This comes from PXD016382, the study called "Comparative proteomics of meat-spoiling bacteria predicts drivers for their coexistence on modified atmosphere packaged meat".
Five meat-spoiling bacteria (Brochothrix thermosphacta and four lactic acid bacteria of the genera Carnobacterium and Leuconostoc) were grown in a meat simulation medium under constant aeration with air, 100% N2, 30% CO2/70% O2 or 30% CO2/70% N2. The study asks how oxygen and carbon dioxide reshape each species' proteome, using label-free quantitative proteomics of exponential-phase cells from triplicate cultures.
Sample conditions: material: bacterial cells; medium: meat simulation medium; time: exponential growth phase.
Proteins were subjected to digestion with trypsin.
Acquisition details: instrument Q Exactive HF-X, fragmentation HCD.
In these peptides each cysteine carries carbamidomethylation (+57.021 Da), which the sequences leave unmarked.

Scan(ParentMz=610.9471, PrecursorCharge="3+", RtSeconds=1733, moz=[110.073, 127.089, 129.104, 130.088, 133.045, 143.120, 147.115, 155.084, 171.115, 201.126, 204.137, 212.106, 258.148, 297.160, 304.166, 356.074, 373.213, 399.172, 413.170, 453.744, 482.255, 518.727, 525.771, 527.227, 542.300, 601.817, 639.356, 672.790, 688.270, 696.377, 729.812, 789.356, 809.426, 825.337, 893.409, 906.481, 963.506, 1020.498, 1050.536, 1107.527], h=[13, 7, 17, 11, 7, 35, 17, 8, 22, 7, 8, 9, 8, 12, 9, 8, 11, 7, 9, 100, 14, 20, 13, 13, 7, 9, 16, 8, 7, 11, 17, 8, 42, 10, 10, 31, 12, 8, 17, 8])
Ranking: {"GN[Ammonia-loss]VCHHHLDYQNPEK": 0.70, "something else": 0.30}
Neutral mass: 1829.819 Da
Annotation: {"110.073": "immonium H", "129.104": "y1-H2O", "130.088": "y1-NH3", "133.045": "immonium C(cam)", "147.115": "y1", "258.148": "y2-H2O", "373.213": "y3", "413.170": "b7++", "527.227": "b9++", "672.790": "b11++", "688.270": "b6", "729.812": "b12++", "789.356": "y12++", "825.337": "b7", "893.409": "y7"}